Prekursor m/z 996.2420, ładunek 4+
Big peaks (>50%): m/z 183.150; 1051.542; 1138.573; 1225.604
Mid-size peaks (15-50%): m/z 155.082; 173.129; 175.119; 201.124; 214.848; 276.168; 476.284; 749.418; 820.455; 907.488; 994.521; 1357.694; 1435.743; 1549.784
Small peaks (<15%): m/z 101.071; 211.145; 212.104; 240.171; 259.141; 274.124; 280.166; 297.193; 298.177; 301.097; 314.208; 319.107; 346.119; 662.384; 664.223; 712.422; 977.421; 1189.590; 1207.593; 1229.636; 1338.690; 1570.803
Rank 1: TVLC(cam)GTC(cam)GQPADK(tmt)ASASGSGAQVGGPISSGSSASSVTVTR [90%]
Elemental formula: C158[13C]4H274N49[15N]O62S2
Theoretical neutral mass: 3980.9371 Da
Mass error: +0.5 ppm
Intensity explained: 87%
Cleavages seen: 17 of 39
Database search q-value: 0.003
Protein match: Prelamin-A/C (LMNA, P02545)
Protein positions: 585-624
Observed mass: 3980.939 Da
Order not fixed by the main ion series: T1-V2, C4-Q9, P10-V23, S35-V36, T37-V38
Fragment annotation:
| m/z | ion |
|---|---|
| 1225.604 | y13 |
| 1138.573 | y12 |
| 1051.542 | y11 |
| 183.150 | int(PI-CO) |
| 201.124 | b2 |
| 907.488 | y9 |
| 749.418 | y7 |
| 173.129 | a2 |
| 1549.784 | y17 |
| 1435.743 | y15 |
| 476.284 | y4 |
| 820.455 | y8 |
| 994.521 | y10 |
| 276.168 | y2 |
| 175.119 | y1 |
| 155.082 | int(GP) |
| 662.384 | y6 |
| 212.104 | int(GGP) |
| 1207.593 | y13-H2O |
| 298.177 | int(PIS) |
| 314.208 | b3 |
| 712.422 | int(PADK(tmt)A) |
| 101.071 | Imm-Q |
| 1338.690 | y14 |
| 211.145 | int(PI) |
| 274.124 | int(LC(cam)) |
| 319.107 | int(C(cam)GT) |
| 280.166 | int(PIS-H2O) |
| 259.141 | y2-NH3 |
| 977.421 | b9 |
| 346.119 | int(C(cam)GQ) |
| 301.097 | int(C(cam)GT-H2O) |

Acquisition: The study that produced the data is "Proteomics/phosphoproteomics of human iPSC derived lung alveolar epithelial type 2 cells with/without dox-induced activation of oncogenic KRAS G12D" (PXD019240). Sample origin: Homo sapiens. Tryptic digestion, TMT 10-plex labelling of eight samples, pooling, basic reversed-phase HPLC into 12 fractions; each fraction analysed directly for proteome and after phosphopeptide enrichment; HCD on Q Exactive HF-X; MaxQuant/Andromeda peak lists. Recorded for this sample: strain: iPSC line with NKX2-1 GFP and SFTPC tdTomato reporters; material: iPSC-derived alveolar epithelial type 2 cells; genotype: doxycycline-inducible KRAS G12D in AAVS1; extract: whole proteome; tmt mix: doxycycline vs vehicle. The proteins had been digested by trypsin. Source instrument: Q Exactive HF-X. Where isotope peaks gave a fragment's charge, it was converted to its singly charged m/z.